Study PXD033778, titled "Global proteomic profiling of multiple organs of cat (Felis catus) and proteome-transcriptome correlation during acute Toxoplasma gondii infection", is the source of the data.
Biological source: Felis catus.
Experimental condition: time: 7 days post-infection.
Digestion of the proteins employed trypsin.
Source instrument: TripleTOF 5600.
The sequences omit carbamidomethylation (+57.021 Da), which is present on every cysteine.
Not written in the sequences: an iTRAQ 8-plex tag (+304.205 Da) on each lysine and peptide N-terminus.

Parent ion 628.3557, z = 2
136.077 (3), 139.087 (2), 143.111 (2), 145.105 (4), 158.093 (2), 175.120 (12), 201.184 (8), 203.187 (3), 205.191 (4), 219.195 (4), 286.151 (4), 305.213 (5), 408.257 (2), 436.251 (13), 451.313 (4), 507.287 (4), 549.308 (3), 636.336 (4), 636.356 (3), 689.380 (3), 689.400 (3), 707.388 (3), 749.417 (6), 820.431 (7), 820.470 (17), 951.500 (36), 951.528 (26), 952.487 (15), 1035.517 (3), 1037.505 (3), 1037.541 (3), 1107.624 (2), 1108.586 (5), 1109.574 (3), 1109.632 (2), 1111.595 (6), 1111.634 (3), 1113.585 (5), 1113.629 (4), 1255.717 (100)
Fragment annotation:
y(1)-17 158.093
y(1) 175.120
y(2)-17 286.151
intact tag 305.213
a(1) 408.257
b(1) 436.251
b(2) 507.287
y(4) 549.308
y(5) 636.356
b(4)-18 689.400
y(6) 749.417
y(7) 820.470
Best hit: MALSFVQR (firm)
Mods: only the fixed ones
Monoisotopic mass: 1254.7061 Da
Precursor mass error: -7.4 ppm
Source protein: PCI domain-containing protein (GPS1, A0ABI7XVV1)
Position in protein: 268-275
Precursor neutral mass: 1254.697 Da
Order not shown by the fragments: F5-Q7